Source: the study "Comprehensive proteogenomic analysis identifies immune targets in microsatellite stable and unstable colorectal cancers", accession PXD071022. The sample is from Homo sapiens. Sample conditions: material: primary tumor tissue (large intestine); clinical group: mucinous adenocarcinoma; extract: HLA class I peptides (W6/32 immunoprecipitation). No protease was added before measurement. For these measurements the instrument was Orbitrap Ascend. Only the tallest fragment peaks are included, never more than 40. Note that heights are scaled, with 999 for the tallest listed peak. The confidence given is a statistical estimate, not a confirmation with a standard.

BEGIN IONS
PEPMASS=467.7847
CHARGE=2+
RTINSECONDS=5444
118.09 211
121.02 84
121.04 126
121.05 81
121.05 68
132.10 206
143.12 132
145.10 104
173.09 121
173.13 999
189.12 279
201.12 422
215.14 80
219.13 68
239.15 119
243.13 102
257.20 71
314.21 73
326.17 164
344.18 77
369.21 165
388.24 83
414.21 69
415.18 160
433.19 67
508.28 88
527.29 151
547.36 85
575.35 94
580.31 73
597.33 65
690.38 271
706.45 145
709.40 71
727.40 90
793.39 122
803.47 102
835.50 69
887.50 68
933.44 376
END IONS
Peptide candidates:
  VEYKLGLL, 65%
  VEKVFSII, 15%
  something else, 20%
Neutral mass: 933.555 Da
Marked peaks for the leading candidate:
y1 132.10
a2 201.12
b6 690.38
y6 706.45
b7 803.47
y7 835.50